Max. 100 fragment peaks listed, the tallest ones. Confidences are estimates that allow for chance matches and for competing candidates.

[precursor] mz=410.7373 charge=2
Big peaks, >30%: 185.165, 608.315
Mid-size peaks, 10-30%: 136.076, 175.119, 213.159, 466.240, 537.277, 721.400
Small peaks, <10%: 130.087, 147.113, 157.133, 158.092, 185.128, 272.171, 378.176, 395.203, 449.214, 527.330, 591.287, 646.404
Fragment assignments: 136.076 is imm. Y | 157.133 is internal LA-CO | 158.092 is y1-NH3 | 175.119 is y1 | 185.128 is internal LA | 185.165 is a2 | 213.159 is b2 | 378.176 is y3-NH3 | 395.203 is y3 | 449.214 is y4-NH3 | 466.240 is y4 | 537.277 is y5 | 591.287 is y6-NH3 | 608.315 is y6 | 721.400 is y7
Ranking:
#1 VLAAAGYR (0.99)
Monoisotopic mass: 819.4603 Da | Mass error: -0.3 ppm | Intensity explained: 94% | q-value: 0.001

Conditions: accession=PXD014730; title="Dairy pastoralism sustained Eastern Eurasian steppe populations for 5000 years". Recorded for this sample: organism: Homo sapiens (ancient); material: dental calculus; extract: demineralized, SP3 protein extraction. The digesting enzyme was trypsin. Acquired on Q Exactive.